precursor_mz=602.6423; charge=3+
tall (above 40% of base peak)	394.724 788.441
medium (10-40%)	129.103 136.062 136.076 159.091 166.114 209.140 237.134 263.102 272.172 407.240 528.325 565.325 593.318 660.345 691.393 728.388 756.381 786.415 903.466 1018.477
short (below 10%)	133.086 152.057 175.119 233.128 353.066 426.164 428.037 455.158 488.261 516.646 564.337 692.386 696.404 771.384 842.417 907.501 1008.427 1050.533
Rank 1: HVGLWYFDPYARPGK
Assignment confidence: 0.99
Runners-up: none close
Modified residues: none
Precursor error: +0.1 ppm
Matched intensity: 68%
Cleavages seen: 7 of 14
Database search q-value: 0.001
Protein: Peptidyl-dipeptidase DCP (CCNA_03816, A0A0H3CG38)
Position in protein: 429-443
Neutral mass: 1804.905 Da
Stretches of unproven order: H1-V2, G3-L4, F7-D8, A11-K15
Labelled peaks:
528.325: y5
691.393: y6
788.441: y7
394.724: y7²⁺
1050.533: y9
237.134: b2
407.240: b4
593.318: b5
756.381: b6
1018.477: b8
129.103: y1-H2O
209.140: a2
565.325: a5
728.388: a6
263.102: internal FD
426.164: internal YFD
488.261: internal PYAR
136.076: Imm-Y
159.091: Imm-W

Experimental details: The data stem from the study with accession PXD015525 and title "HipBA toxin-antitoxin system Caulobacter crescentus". Biological source: Caulobacter vibrioides NA1000. Conditions of this sample: strain: NA1000; material: cells; genotype: wild type; time: exponential phase; medium: PYE; extract: SCX fraction, IMAC phosphopeptide enrichment. enzyme=trypsin. Setup: Q Exactive, HCD.